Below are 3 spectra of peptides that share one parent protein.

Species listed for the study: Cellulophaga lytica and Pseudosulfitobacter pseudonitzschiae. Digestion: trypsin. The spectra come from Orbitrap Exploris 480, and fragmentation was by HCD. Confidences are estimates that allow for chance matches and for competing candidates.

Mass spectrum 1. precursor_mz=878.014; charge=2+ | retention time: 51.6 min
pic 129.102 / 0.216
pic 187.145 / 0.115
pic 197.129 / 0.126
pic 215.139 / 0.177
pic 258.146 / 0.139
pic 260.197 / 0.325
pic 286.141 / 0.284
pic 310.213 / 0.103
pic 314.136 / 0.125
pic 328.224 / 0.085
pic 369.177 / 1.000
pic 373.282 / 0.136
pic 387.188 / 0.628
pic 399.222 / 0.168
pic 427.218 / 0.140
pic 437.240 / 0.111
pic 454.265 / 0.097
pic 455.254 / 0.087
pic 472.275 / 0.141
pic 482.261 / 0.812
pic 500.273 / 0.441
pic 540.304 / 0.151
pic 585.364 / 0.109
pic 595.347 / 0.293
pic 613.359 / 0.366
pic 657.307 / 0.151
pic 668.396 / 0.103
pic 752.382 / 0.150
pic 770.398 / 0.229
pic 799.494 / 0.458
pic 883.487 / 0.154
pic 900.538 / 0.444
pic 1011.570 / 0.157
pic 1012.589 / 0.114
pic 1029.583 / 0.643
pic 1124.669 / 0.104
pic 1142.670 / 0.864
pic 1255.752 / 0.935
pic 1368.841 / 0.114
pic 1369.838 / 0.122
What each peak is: 187.145 (int. IT-CO); 197.129 (int. IT-H2O); 215.139 (int. IT); 258.146 (a3); 260.197 (y2); 286.141 (b3); 310.213 (int. ITI-H2O); 314.136 (int. PTD); 328.224 (int. ITI); 369.177 (b4-H2O); 373.282 (y3); 387.188 (b4); 427.218 (int. PTDI); 472.275 (a5); 482.261 (b5-H2O); 500.273 (b5); 540.304 (int. PTDIL); 585.364 (a6); 595.347 (b6-H2O); 613.359 (b6); 668.396 (int. PTDILK); 799.494 (y7); 900.538 (y8); 1011.570 (y9-H2O); 1029.583 (y9); 1124.669 (y10-H2O); 1142.670 (y10); 1255.752 (y11); 1368.841 (y12); 1369.838 (y12 M+1)
First choice: GDITILIETPTDILKI (firm)

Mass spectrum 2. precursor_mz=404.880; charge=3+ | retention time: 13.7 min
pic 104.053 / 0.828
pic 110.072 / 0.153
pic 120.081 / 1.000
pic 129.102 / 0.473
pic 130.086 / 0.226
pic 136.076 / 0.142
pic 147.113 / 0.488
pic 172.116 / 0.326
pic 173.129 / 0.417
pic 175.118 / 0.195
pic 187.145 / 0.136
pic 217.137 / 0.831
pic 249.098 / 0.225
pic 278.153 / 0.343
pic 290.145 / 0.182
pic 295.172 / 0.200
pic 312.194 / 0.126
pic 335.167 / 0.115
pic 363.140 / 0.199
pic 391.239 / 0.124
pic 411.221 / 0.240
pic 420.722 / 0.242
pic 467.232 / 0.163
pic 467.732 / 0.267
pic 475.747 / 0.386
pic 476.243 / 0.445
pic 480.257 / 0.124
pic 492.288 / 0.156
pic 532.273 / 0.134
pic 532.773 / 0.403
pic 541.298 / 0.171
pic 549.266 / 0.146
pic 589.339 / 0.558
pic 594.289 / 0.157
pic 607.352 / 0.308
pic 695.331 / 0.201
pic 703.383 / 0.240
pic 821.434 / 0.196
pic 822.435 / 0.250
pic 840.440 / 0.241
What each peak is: 104.053 (imm(M)); 110.072 (imm(H)); 129.102 (y1-H2O); 130.086 (y1-NH3); 147.113 (y1); 217.137 (a2); 278.153 (y2); 295.172 (y5 2+); 312.194 (int. PTI); 391.239 (y3); 420.722 (y7 2+); 475.747 (y8-H2O 2+); 476.243 (y8-NH3 2+); 492.288 (y4); 541.298 (y9 2+); 589.339 (y5); 703.383 (y6); 822.435 (y7-H2O); 840.440 (y7)
First choice: MIQHNPTIMK (firm)

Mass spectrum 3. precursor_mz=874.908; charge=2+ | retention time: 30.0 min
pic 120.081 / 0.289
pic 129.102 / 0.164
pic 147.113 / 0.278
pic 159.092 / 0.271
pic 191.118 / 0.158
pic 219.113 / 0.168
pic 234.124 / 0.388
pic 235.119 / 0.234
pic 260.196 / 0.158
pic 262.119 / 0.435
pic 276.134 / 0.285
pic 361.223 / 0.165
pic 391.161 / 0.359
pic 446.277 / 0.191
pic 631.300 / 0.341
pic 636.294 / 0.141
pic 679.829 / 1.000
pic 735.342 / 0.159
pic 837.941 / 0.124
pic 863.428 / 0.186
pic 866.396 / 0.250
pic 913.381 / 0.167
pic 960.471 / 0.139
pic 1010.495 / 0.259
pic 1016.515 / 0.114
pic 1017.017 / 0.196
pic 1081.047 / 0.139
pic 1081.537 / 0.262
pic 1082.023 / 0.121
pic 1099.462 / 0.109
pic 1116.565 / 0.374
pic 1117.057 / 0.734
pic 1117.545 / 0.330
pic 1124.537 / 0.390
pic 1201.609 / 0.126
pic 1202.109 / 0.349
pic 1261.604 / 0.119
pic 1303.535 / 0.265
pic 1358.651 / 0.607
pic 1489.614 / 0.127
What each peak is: 120.081 (imm(F)); 129.102 (y1-H2O); 147.113 (y1); 159.092 (imm(W)); 234.124 (a2); 235.119 (int. PH); 260.196 (y2); 262.119 (b2); 391.161 (b3); 446.277 (y3); 631.300 (y10 2+); 679.829 (y11 2+); 735.342 (y12-H2O 2+); 863.428 (y7); 866.396 (precursor-NH3 2+); 1010.495 (y8); 1124.537 (y9); 1261.604 (y10); 1303.535 (b11); 1358.651 (y11); 1489.614 (b12)
First choice: NFEPHNFSTNDWIK (firm)

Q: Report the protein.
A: Arsenate reductase like protein (Celly_3059, F0RDD4, Cellulophaga lytica).

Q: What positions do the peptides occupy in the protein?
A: NFEPHNFSTNDWIK (76-89), MIQHNPTIMK (90-99), GDITILIETPTDILKI (106-121).

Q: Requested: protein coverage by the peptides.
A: 40 of the 121 residues, or 33%.